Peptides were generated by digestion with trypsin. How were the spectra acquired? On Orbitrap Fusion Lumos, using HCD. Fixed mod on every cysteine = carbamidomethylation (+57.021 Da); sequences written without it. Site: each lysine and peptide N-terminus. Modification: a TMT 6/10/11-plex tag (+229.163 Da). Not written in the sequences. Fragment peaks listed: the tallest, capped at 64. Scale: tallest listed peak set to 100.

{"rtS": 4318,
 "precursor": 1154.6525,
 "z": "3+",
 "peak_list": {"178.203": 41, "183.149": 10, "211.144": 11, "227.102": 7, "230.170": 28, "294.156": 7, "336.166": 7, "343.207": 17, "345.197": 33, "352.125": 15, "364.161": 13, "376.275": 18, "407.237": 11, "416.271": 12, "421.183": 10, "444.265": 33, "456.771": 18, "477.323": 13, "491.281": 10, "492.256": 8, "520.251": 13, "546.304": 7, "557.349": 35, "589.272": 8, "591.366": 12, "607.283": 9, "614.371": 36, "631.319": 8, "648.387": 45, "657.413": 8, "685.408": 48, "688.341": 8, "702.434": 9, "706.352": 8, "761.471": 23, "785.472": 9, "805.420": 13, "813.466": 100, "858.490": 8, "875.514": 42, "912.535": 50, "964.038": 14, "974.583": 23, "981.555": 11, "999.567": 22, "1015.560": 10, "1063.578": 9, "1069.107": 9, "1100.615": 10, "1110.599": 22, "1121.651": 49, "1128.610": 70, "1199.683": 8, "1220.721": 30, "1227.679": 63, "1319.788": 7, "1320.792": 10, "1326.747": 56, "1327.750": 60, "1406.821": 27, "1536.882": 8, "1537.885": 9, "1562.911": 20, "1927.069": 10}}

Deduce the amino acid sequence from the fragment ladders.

For precursor m/z 1154.6525 and charge 3+: neutral mass 3460.936 Da.

y ladder, starting at 19.018 for water plus a proton, read from the C-terminus:
y1 376.275: +357.257 = K(+229.16)
y2 477.323: +101.048 = T
y3 591.366: +114.043 = N
y4 648.387: +57.021 = G
y5 761.471: +113.084 = L/I
y6 875.514: +114.043 = N
y7 974.583: +99.069 = V
y8 1121.651: +147.068 = F
y9 1220.721: +99.070 = V
y10 1319.788: +99.067 = V
y11 1406.821: +87.033 = S
y? 1562.911: +156.090 = tentatively R, or G + V, order unknown
Beyond the last y ion, up to the whole peptide (MH+): 1899.03 = an open gap

b series | from N-terminus | start H+ (1.007):
b1 345.197: +344.190 = D with the terminal +229.16
b2 444.265: +99.068 = V
b3 557.349: +113.084 = L/I
b4 614.371: +57.022 = G
b5 685.408: +71.037 = A
b6 813.466: +128.058 = Q
b7 912.535: +99.069 = V
b8 999.567: +87.032 = S
b9 1128.610: +129.043 = E
b10 1227.679: +99.069 = V
b11 1326.747: +99.068 = V
b13 1536.882: +210.135 = tentatively L/I + P, order unknown

Between the cleavages of b 1536.882 and y 1562.911, by the precursor mass: 363.16 = an open gap

These singly charged ions give only part of the sequence: DVLGAQVSEVV[gap 210.135][gap 363.16][gap 156.090]SVVFVNLGNTK. Read L as L or I.

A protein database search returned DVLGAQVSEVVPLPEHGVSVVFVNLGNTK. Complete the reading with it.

210.135: PL, 210.137 by calculation
363.16: PEH, 363.154 by calculation
156.090: GV, 156.090 by calculation
Whole peptide: calculated 3460.934 Da, measured 3460.936.

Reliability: 99%
Fragment ions: 183.149: internal PL-CO, 211.144: internal PL, 227.102: internal PE, 230.170: intact tag, 294.156: internal HGV, 345.197: b1, 364.161: internal PEH, 376.275: y1, 416.271: a2, 421.183: internal PEHG, 444.265: b2, 477.323: y2, 520.251: internal PEHGV, 557.349: b3, 591.366: y3, 607.283: internal PEHGVS, 614.371: b4, 631.319: internal PLPEHG, 648.387: y4, 657.413: a5, 685.408: b5, 761.471: y5, 785.472: a6, 813.466: b6, 858.490: y6-NH3, 875.514: y6, 912.535: b7, 974.583: y7, 981.555: b8-H2O, 999.567: b8, 1063.578: b19-NH3^2, 1100.615: a9, 1110.599: b9-H2O, 1121.651: y8, 1128.610: b9, 1199.683: a10, 1220.721: y9, 1227.679: b10, 1319.788: y10, 1320.792: y10 M+1, 1326.747: b11, 1327.750: b11 M+1, 1406.821: y11, 1536.882: b13, 1537.885: b13 M+1, 1562.911: y13